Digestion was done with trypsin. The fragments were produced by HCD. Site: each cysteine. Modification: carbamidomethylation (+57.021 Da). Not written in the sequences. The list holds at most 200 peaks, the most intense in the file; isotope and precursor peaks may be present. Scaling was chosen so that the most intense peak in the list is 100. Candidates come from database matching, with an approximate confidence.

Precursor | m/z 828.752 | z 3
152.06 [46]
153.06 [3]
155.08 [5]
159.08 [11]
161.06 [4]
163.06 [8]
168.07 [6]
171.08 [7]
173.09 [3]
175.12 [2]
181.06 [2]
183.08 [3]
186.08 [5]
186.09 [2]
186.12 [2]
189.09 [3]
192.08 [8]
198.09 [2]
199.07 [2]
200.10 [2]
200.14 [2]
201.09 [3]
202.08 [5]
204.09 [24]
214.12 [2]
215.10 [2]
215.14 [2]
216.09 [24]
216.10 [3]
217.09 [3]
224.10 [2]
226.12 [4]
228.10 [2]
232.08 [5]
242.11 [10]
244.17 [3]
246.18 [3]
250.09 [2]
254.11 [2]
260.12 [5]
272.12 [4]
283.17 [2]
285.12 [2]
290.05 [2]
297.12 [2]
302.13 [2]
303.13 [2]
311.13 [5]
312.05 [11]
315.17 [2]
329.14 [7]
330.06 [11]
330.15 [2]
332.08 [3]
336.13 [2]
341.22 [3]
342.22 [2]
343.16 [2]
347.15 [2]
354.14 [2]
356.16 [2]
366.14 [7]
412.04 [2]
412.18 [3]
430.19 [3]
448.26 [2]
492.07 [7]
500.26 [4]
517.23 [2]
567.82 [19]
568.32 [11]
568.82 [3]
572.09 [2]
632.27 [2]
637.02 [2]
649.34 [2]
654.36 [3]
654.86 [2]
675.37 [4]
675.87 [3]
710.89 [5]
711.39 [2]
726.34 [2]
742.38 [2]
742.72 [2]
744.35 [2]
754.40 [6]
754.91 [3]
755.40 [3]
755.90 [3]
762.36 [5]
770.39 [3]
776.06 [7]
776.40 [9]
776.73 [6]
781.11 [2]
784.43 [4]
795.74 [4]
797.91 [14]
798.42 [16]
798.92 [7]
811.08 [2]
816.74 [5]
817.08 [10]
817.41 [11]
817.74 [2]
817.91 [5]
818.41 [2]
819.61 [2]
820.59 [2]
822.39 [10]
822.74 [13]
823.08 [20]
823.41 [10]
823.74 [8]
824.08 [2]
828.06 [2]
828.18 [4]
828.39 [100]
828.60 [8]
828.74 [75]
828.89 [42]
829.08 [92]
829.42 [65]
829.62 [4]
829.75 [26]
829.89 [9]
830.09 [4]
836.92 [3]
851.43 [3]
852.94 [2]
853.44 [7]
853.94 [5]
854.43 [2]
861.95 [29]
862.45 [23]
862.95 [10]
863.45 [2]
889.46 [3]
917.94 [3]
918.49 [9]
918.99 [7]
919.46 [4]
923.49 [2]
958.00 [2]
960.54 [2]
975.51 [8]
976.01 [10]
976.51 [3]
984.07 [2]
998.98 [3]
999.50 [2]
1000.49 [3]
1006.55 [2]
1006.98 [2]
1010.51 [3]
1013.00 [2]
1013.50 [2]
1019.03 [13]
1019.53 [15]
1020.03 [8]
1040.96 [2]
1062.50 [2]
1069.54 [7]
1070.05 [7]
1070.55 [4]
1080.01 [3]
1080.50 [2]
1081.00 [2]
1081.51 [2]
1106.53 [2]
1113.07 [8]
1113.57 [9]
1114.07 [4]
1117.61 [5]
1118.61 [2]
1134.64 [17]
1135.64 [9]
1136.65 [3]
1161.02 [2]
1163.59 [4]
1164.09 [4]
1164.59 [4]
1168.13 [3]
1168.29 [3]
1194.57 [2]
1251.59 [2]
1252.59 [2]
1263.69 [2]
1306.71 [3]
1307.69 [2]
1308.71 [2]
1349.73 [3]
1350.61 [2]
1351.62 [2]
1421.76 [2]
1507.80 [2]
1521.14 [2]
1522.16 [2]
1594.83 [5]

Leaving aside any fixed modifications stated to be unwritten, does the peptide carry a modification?
None.

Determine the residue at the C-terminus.
K = lysine.

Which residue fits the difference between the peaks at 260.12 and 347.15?
Delta = 87.03; match: serine (S) (residue mass 87.03).

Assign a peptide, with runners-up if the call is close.
SATSTSNIQSSASQPPRPQQGQVK 99%

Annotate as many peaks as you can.
b2 159.08 | b3-H2O 242.11 | y2 246.18 | b3 260.12 | TSN-H2O internal 285.12 | TSN internal 303.13 | SNI internal 315.17 | b4-H2O 329.14 | b4-H2O iso1 330.15 | b4 347.15 | b5-H2O 430.19 | b6-H2O 517.23 | y10++ 567.82 | y10++ iso1 568.32 | y10++ iso2 568.82 | y12++ 675.37 | y12++ iso1 675.87 | y13++ 710.89 | y13++ iso1 711.39 | y21+++ 742.38 | y21+++ iso1 742.72 | b8-H2O 744.35 | y14++ 754.40 | y14++ iso1 754.91 | y14++ iso2 755.40 | y14++ iso3 755.90 | b8 762.36 | y22+++ 776.06 | y22+++ iso1 776.40 | y22+++ iso2 776.73 | y7 784.43 | y15++ 797.91 | y15++ iso1 798.42 | y15++ iso2 798.92 | prec-H2O+++ 822.74 | prec-H2O+++ iso1 823.08 | prec-H2O+++ iso2 823.41 | prec-H2O+++ iso3 823.74 | y16-H2O++ 852.94 | y16-NH3++ 853.44 | y16-NH3++ iso1 853.94 | y16++ 861.95 | y16++ iso1 862.45 | y16++ iso2 862.95 | y16++ iso3 863.45 | y17++ 918.49 | y17++ iso1 918.99 | y18++ 975.51 | y18++ iso1 976.01 | y18++ iso2 976.51 | y19-NH3++ 1010.51 | y19++ 1019.03 | y19++ iso1 1019.53 | y19++ iso2 1020.03 | y20++ 1069.54 | y20++ iso1 1070.05 | y20++ iso2 1070.55 | y21++ 1113.07 | y21++ iso1 1113.57 | y21++ iso2 1114.07 | y10-NH3 1117.61 | y10-NH3 iso1 1118.61 | y10 1134.64 | y10 iso1 1135.64 | y10 iso2 1136.65 | y22++ 1163.59 | y22++ iso1 1164.09 | y22++ iso2 1164.59 | y12 1349.73 | b14 1350.61 | b14 iso1 1351.62 | y14 1507.80 | y15 1594.83